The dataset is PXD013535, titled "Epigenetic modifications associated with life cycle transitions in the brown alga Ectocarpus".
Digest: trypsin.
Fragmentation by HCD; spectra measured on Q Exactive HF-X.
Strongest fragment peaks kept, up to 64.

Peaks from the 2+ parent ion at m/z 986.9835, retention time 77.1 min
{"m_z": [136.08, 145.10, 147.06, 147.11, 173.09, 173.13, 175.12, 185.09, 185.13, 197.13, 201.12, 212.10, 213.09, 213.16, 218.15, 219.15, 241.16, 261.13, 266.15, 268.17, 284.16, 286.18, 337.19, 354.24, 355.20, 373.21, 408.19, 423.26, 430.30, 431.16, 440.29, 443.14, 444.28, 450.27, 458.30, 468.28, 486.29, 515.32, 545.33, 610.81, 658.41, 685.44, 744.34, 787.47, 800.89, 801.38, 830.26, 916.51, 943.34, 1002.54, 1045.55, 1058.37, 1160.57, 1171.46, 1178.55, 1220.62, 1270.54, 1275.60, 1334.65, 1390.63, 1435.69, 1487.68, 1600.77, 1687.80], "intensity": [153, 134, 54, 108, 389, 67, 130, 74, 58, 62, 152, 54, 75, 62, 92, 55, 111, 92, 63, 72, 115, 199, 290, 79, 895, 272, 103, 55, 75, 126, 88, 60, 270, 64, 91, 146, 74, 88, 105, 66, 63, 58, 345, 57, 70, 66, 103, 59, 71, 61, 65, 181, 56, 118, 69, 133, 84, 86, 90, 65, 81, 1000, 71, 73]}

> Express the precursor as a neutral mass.
The neutral mass is 1971.952 Da, from (m/z − 1.00728) × 2.

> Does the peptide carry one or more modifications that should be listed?
No, none to report.

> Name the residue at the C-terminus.
K (lysine).

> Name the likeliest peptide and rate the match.
TALSLPDDDEEEIDLVAK (prob. 99%)

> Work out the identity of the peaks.
145.10 is a2; 147.11 is y1; 173.09 is b2; 185.09 is int PD-CO; 185.13 is int AL; 201.12 is y2-NH3; 213.09 is int PD; 213.16 is int LV; 218.15 is y2; 268.17 is b3-H2O; 286.18 is b3; 355.20 is b4-H2O; 373.21 is b4; 430.30 is y4; 443.14 is int PDDD; 458.30 is a5; 468.28 is b5-H2O; 486.29 is b5; 545.33 is y5; 658.41 is y6; 744.34 is y13 2+; 787.47 is y7; 800.89 is y14 2+; 1045.55 is y9; 1160.57 is y10; 1275.60 is y11; 1390.63 is y12; 1487.68 is y13; 1600.77 is y14; 1687.80 is y15

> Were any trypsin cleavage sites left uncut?
No missed cleavages.

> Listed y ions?
y1, y2, y4, y5, y6, y7, y9, y10, y11, y12, y13, y14 and y15.

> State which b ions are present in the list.
b2, b3, b4 and b5.